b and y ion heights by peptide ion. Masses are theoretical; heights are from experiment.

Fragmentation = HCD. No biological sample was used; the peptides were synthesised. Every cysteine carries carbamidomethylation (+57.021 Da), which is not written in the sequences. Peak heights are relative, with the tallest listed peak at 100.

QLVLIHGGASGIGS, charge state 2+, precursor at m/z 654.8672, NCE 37
106.050,70 y1; 163.071,100 y2; 242.150,72 b2; 276.155,7 y3
333.177,2 y4; 341.218,65 b3; 420.209,2 y5; 454.302,28 b4
567.386,9 b5; 605.289,2 y8; 704.445,14 b6; 742.348,27 y9
761.467,6 b7; 818.488,6 b8; 855.432,7 y10; 889.525,8 b9
968.516,9 y11; 976.557,5 b10; 1033.579,28 b11; 1067.584,14 y12
1146.663,3 b12

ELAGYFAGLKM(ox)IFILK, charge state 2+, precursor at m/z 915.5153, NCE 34
147.113,72 y1; 243.134,50 b2; 260.197,100 y2; 314.171,14 b3
371.193,22 b4; 373.281,21 y3; 520.349,35 y4; 534.256,17 b5
575.357,15 y10^2; 633.433,14 y5; 648.891,12 y11^2; 780.469,19 y6
794.452,19 y14^2; 809.383,15 b8; 1078.669,50 y9; 1149.706,29 y10
1296.775,26 y11; 1310.681,19 b12

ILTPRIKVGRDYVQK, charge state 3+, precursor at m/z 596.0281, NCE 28
147.113,43 y1; 227.175,57 b2; 625.391,29 b11^2; 729.931,29 y12^2
756.456,57 b13^2; 780.454,86 y13^2; 820.486,100 b14^2; 836.996,43 y14^2

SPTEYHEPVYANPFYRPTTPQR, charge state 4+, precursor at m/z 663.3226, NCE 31
175.119,10 y1; 185.092,17 b2; 286.140,3 b3; 340.186,1 y8^3
358.156,5 b6^2; 400.230,4 y3; 415.182,4 b4; 421.560,14 y10^3
422.677,10 b7^2; 428.243,2 y7^2; 471.204,10 b8^2; 501.278,1 y4
509.775,9 y8^2; 520.738,8 b9^2; 578.246,3 b5; 583.309,14 y9^2
602.269,4 b10^2; 602.981,11 y15^3; 631.836,100 y10^2; 637.788,5 b11^2
651.304,1 b16^3; 688.857,43 y11^2; 691.682,5 y17^3; 699.378,8 y6
715.305,7 b6; 724.376,54 y12^2; 746.036,3 y18^3; 783.371,3 b20^3
805.907,83 y13^2; 822.733,17 y20^3; 826.057,2 b21^3; 844.347,18 b7
855.084,3 y21^3; 855.442,18 y14^2; 903.968,76 y15^2; 968.489,10 y16^2
1018.543,1 y8; 1037.019,4 y17^2; 1040.468,14 b9; 1118.550,2 y18^2
1203.532,3 b10; 1274.569,2 b11

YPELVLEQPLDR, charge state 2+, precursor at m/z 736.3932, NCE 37
175.119,44 y1; 261.123,30 b2; 390.166,37 b3; 500.283,28 y4
503.250,13 b4; 628.341,30 y5; 757.384,41 y6; 870.468,100 y7
969.536,70 y8; 1082.620,44 y9; 1211.663,36 y10; 1308.716,10 y11

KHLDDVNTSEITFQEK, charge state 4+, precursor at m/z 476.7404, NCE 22
276.145,7 y4^2; 305.153,2 b5^2; 326.669,24 y5^2; 354.687,4 b6^2
383.211,15 y6^2; 404.214,9 y3; 411.709,6 b7^2; 451.893,7 b12^3
462.233,44 b8^2; 505.749,14 b9^2; 551.282,53 y4; 570.270,90 b10^2
609.299,5 b5; 626.812,18 b11^2; 652.330,100 y5; 677.336,5 b12^2
708.367,4 b6; 765.414,25 y6; 822.410,4 b7; 894.457,13 y7
923.458,3 b8; 1139.533,7 b10

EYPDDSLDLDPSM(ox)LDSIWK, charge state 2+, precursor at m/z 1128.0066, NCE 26
147.113,4 y1; 293.113,4 b2; 333.192,13 y2; 446.276,1 y3
533.308,9 y4; 648.335,5 y5; 707.252,2 b6; 761.419,2 y6
820.336,4 b7; 908.455,1 y7; 935.363,2 b8; 981.954,100 y17^2
995.487,4 y8; 1048.447,5 b9; 1063.485,5 y18^2; 1092.539,83 y9
1163.474,7 b10; 1207.566,35 y10; 1320.650,14 y11; 1435.677,25 y12
1548.761,5 y13; 1635.793,6 y14; 1750.820,2 y15; 1865.847,2 y16